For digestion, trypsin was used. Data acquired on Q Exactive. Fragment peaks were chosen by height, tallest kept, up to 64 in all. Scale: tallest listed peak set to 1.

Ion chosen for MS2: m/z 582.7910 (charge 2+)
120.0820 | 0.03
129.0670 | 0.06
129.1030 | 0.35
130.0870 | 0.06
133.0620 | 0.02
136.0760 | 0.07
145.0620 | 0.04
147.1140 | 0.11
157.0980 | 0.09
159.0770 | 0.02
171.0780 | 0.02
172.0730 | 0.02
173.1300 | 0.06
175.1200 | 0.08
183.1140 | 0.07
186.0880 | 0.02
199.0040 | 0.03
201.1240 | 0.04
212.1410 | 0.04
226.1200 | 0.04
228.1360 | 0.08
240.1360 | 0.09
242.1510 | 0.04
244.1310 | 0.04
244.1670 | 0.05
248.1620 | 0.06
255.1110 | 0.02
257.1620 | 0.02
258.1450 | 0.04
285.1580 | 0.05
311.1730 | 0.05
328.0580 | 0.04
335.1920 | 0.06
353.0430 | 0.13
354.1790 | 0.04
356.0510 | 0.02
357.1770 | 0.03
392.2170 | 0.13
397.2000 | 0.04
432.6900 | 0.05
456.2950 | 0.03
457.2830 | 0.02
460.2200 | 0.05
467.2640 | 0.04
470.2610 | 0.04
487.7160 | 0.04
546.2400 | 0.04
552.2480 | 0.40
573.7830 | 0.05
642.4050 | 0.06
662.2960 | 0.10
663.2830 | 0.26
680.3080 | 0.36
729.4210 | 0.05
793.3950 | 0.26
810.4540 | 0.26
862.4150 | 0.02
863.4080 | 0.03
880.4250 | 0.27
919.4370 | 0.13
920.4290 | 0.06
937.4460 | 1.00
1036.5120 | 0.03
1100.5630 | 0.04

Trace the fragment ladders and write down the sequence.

A precursor at m/z 582.7910 with charge 2+ means a neutral mass of 1163.567 Da.

The y ions, taken from the C-terminus, build up from water plus a proton (19.018):
y1 147.1140: +128.0962 = K
y2 248.1620: +101.0480 = T
y3 335.1920: +87.0300 = S
y4 392.2170: +57.0250 = G
y5 552.2480: +160.0310 = C(+57.02)
y6 680.3080: +128.0600 = Q
y7 793.3950: +113.0870 = L/I
y8 880.4250: +87.0300 = S
y9 937.4460: +57.0210 = G
y10 1036.5120: +99.0660 = V
From the last y ion to the intact peptide (MH+): 128.06 = possibly Q, or A + G

b ions in order from the N-terminus, measured from a proton (1.007):
b? 129.0670: +128.0597 = possibly Q, or A + G
b? 228.1360: +99.0690 = V
b? 285.1580: +57.0220 = G

Result: <gap 128.0597>VGSLQC(cam)GSTK, incomplete where a mass is shown. Each L may be isoleucine.

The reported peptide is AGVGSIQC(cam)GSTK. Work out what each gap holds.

128.0597 = AG (calculated 128.059)
Calculated mass 1163.560 Da; observed 1163.567 Da.

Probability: 99%
What each peak is: 937.45 = y_9; 552.25 = y_5; 680.31 = y_6; 129.10 = y_1-H2O; 880.43 = y_8; 793.40 = y_7; 663.28 = y_6-NH3; 919.44 = y_9-H2O; 392.22 = y_4; 147.11 = y_1; 662.30 = y_6-H2O; 240.14 = GSI-H2O internal; 157.10 = GV internal; 228.14 = b_3; 183.11 = SI-H2O internal; 129.07 = b_2; 920.43 = y_9-NH3; 248.16 = y_2; 130.09 = y_1-NH3; 335.19 = y_3; 173.13 = SI-CO internal; 573.78 = precursor-H2O++; 285.16 = b_4; 460.22 = y_9-H2O++; 258.15 = GSI internal; 145.06 = GS internal; 242.15 = IQ internal; 397.20 = y_7++; 201.12 = SI internal; 354.18 = b_5-H2O; 467.26 = b_6-H2O; 226.12 = VGS-H2O internal; 244.13 = VGS internal; 1036.51 = y_10; 257.16 = a_4; 862.42 = y_8-H2O